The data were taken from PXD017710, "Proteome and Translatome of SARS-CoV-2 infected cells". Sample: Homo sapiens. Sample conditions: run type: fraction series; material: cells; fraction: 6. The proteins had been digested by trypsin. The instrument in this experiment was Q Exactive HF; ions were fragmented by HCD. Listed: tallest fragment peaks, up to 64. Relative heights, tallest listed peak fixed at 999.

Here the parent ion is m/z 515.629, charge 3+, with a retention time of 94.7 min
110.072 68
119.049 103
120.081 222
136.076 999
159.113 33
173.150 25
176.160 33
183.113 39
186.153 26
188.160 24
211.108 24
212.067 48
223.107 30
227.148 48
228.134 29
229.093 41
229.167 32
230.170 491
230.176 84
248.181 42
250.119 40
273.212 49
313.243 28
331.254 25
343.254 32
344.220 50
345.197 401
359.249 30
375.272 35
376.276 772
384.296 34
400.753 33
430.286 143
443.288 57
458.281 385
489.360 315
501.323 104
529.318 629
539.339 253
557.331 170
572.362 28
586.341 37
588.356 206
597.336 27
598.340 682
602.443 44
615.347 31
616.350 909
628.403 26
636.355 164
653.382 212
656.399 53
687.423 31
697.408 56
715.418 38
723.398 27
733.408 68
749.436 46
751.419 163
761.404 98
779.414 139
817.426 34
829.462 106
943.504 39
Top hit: (+229.16)-DLASYLNYK(+229.16)
Match confidence: very high
Not ruled out: nothing close
Mods: a TMT 6/10/11-plex tag on the N-terminus and a TMT 6/10/11-plex tag on K9
Elemental formula: C66[13C]8H115N13[15N]2O20
Monoisotopic mass: 1543.8652 Da
Intensity explained: 74%
Neutral mass: 1543.865 Da
Order taken from the database: none
Peaks accounted for: Imm-Y 136.076, b4+ 616.350, y1+ 376.276, b4-H2O+ 598.340, b3+ 529.318, whole tag 230.170, b1+ 345.197, b2+ 458.281, y2+ 539.339, y3+ 653.382, a4+ 588.356, y3-NH3+ 636.355, a5+ 751.419, a2+ 430.286, b5+ 779.414, a3+ 501.323, b5-H2O+ 761.404, y4-NH3+ 749.436, y1-NH3+ 359.249, internal LN 228.134